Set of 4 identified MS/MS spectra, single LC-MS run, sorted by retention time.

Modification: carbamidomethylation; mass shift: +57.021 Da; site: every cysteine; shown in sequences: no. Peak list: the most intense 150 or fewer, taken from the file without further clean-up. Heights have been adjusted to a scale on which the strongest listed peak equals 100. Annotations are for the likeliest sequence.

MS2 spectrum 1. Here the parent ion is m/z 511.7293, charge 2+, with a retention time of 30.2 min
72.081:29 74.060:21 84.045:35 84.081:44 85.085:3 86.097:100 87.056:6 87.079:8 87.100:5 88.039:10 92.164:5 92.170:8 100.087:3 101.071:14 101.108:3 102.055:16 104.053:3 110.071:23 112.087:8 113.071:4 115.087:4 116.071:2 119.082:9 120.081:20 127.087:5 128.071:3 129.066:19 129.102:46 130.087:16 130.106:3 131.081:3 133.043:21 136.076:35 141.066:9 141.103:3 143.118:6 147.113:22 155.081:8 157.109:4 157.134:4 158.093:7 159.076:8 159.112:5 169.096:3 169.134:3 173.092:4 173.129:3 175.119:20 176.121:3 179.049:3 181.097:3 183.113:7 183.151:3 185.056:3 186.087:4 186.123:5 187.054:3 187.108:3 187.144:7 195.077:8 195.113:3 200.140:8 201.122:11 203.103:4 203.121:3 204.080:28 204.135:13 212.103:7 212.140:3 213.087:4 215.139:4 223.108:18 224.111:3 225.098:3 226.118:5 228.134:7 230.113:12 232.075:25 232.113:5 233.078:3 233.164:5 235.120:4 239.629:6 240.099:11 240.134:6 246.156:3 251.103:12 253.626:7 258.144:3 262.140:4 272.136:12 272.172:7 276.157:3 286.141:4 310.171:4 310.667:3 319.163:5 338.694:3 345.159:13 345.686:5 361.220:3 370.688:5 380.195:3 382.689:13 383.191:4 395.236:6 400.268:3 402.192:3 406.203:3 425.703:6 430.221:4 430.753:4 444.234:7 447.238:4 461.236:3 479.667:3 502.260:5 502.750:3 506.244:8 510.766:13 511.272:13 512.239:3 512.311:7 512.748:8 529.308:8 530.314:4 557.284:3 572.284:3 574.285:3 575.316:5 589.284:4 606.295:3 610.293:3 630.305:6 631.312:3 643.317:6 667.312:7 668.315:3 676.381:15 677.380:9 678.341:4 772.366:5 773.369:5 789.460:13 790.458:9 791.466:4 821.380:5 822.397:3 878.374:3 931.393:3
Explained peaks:
y1 +R 175.119
y2 +A 246.156
y4 +YY 572.284
y5 +A 643.317
y6 +E 772.366
b2 +SY 251.103
y1-H2O 157.109
y1-NH3 158.093
a2 223.108
imm(E-H2O) 84.045
imm(E) 102.055
imm(R-NH3) 112.087
imm(Y) 136.076
y1 iso1 176.121
a2 iso1 224.111
y6 iso1 773.369
Interpretation: SYEAYYAR
Chance of being right: 0.90
Competing matches: -
Intensity explained: 15% | Bond coverage: 5 of 7 | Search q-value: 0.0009

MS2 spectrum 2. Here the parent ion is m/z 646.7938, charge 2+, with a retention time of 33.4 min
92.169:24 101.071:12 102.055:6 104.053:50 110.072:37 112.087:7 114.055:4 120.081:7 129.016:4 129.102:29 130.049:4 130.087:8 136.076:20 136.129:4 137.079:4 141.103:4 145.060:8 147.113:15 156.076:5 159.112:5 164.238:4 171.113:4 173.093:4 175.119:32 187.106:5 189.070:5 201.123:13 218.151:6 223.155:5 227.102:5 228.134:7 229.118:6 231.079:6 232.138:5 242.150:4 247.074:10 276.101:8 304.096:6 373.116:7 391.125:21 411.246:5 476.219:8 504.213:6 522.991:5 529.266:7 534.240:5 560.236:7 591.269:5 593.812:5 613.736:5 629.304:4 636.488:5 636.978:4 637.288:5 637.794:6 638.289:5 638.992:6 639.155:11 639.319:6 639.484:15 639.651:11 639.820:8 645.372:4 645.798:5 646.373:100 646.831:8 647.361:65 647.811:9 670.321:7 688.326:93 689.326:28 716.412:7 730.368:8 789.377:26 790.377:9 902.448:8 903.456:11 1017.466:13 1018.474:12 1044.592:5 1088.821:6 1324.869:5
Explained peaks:
y1 +K 147.113
y2 +A 218.151
y6 591.269
y7 +P 688.326
y8 +T 789.377
y9 +L 902.448
y10 +D 1017.466
b2 +SG 145.060
b3 +M 276.101
b4 +D 391.125
b5 +L 504.213
y1-H2O 129.102
y1-NH3 130.087
y2-NH3 201.123
y7-H2O 670.321
b4-H2O 373.116
a5 476.219
prec-H2O²⁺ 637.794
internal-GM 189.070
internal-DL 229.118
internal-MD 247.074
internal-GMD 304.096
imm(M) 104.053
y7 iso1 689.326
y8 iso1 790.377
y10 iso1 1018.474
Interpretation: SGMDLTPGSDNAK
Chance of being right: 0.99
Competing matches: -
Intensity explained: 42% | Bond coverage: 8 of 12 | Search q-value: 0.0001

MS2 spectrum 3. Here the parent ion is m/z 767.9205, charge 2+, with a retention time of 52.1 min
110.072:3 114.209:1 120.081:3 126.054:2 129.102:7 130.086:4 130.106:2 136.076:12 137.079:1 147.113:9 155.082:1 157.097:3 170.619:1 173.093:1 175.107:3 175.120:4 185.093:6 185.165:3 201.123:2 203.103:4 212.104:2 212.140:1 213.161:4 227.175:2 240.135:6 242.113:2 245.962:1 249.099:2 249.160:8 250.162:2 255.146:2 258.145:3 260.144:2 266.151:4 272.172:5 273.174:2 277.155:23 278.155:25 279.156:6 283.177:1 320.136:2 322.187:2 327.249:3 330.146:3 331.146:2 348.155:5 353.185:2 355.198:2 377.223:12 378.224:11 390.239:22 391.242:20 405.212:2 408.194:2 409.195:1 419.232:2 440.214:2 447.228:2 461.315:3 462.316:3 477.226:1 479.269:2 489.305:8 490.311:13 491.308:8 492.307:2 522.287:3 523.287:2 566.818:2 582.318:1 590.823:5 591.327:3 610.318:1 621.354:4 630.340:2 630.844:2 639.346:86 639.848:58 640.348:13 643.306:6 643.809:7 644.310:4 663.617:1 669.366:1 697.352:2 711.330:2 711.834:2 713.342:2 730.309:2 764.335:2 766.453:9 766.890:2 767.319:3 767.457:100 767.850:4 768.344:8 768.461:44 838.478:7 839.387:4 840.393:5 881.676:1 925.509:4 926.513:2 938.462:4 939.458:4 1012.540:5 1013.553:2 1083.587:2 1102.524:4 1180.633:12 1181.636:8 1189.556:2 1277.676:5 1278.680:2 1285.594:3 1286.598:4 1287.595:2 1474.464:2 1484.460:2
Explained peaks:
y1 +R 175.120
y2 +P 272.172
y8 838.478
y9 +S 925.509
y10 +S 1012.540
y11 +A 1083.587
y12 +P 1180.633
y12²⁺ 590.823
y13 +P 1277.676
y13²⁺ 639.346
b3 +GSL 258.145
b4 +P 355.198
b7 +PAS 610.318
b8 +S 697.352
y2-NH3 255.146
y13-H2O²⁺ 630.340
b3-H2O 240.135
internal-PPA 266.151
internal-PPAS 353.185
internal-PPASS 440.214
y2 iso1 273.174
y12²⁺ iso1 591.327
y13-H2O²⁺ iso1 630.844
y13²⁺ iso1 639.848
y13²⁺ iso2 640.348
y9 iso1 926.513
y12 iso1 1181.636
y13 iso1 1278.680
Interpretation: GSLPPASSPTSPALPR
Chance of being right: 0.99
Competing matches: -
Intensity explained: 32% | Bond coverage: 8 of 15 | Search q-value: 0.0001

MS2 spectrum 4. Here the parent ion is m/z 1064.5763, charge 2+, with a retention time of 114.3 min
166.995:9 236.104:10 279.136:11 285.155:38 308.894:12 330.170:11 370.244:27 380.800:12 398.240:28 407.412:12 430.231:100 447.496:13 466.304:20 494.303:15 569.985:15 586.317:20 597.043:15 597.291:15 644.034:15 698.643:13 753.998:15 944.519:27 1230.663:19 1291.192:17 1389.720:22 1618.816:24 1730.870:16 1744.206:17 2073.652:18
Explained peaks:
y4 430.231
y6 +GV 586.317
y10 944.519
y14 1389.720
y17 +LDL 1730.870
b3 +IGN 285.155
b4 +I 398.240
b5-NH3 494.303
a4 370.244
Interpretation: IGNILDLCTALSALSGVPADK
Chance of being right: 0.90
Competing matches: -
Intensity explained: 50% | Bond coverage: 6 of 20 | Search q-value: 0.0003

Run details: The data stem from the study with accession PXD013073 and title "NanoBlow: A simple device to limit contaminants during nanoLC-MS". This sample is of Mus musculus origin. Recorded for this sample: material: brain tryptic digest; dose: 100 ng peptide injected. The protein sample was treated with trypsin for digestion. Acquisition: HCD on Q Exactive.